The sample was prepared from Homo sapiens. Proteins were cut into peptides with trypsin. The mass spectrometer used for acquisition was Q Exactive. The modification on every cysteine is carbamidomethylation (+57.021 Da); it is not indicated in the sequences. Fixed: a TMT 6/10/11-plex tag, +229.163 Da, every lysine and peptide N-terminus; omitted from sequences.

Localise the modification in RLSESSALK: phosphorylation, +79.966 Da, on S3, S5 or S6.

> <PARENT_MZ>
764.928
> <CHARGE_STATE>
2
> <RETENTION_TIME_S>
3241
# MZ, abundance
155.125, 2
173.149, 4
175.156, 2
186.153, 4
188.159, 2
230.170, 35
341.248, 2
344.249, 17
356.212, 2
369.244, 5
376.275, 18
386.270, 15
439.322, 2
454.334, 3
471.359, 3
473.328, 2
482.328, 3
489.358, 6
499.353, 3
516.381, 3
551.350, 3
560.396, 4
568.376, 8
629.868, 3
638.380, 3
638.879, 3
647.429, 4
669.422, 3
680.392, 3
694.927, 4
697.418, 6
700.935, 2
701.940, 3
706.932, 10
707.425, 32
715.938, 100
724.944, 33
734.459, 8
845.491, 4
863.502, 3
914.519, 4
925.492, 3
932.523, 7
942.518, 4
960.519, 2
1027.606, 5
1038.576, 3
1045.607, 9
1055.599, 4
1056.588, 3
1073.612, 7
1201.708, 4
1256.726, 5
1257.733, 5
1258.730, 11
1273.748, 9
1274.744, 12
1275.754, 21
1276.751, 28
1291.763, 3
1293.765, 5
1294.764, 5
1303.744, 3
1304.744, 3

The site is S3, and the peptide is written RLS[+79.9663]ESSALK. The ion evidence from y5 at 734.459 and y6 at 863.502 matches a modified S3 and not a modification on S5. The evidence from y4 at 647.429, y5 at 734.459 and y6 at 863.502 fits S3 and not S6.

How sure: 99%
Assignments:
m/z 376.275: y1
m/z 489.358: y2
m/z 560.396: y3
m/z 647.429: y4
m/z 734.459: y5
m/z 863.502: y6
m/z 386.270: b1
m/z 499.353: b2
m/z 845.491: y6-H2O
m/z 932.523: y7-H3PO4
m/z 1045.607: y8-H3PO4
m/z 482.328: b2-NH3
m/z 568.376: b3-H3PO4
m/z 697.418: b4-H3PO4
m/z 942.518: b7-H3PO4
m/z 1055.599: b8-H3PO4
m/z 471.359: a2
m/z 715.938: precursor-H3PO4++
m/z 230.170: whole tag